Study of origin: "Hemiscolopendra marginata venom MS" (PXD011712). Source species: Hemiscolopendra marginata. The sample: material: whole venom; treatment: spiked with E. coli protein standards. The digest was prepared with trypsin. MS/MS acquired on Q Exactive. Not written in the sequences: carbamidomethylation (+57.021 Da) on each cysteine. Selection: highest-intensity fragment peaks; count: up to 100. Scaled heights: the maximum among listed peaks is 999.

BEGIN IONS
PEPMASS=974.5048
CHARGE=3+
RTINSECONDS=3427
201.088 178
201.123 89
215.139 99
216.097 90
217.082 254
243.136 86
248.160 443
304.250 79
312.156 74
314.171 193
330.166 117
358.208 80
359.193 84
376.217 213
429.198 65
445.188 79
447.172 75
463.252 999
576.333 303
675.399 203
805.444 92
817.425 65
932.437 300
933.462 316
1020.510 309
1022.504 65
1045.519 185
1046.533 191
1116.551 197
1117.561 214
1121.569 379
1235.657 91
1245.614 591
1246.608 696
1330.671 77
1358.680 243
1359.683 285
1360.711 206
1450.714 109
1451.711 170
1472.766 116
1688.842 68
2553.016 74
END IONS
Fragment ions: 248.160 y2 +TK; 376.217 y3 +Q; 463.252 y4 +S; 576.333 y5 +I; 675.399 y6 +V; 1020.510 y9 +SEE; 1121.569 y10 +T; 1450.714 y13 +SEL; 817.425 b7; 932.437 b8 +D; 1045.519 b9 +L; 1116.551 b10 +A; 1245.614 b11 +E; 1358.680 b12 +I; 358.208 y3-H2O; 359.193 y3-NH3; 201.088 AE internal; 201.123 IS internal; 215.139 LT internal; 216.097 SQ internal; 217.082 SE internal; 312.156 ISE-H2O internal; 314.171 LAE internal; 330.166 ISE internal; 429.198 DLAE internal; 445.188 SEEV internal; 447.172 TSEE internal; 1117.561 b10 13C; 1246.608 b11 13C; 1359.683 b12 13C; 1451.711 y13 13C
Likeliest peptide: LGDERFVDLAEIISELTSEEVISQTK
ID confidence: very strong
Formula: C127H209N31O47
Theoretical neutral mass: 2920.4917 Da
Precursor error: +0.3 ppm
Matched intensity: 83%
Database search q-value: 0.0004
Observed mass: 2920.493 Da
Residues whose order the peaks leave open: L1-V7, S14-L16, S18-E20, T25-K26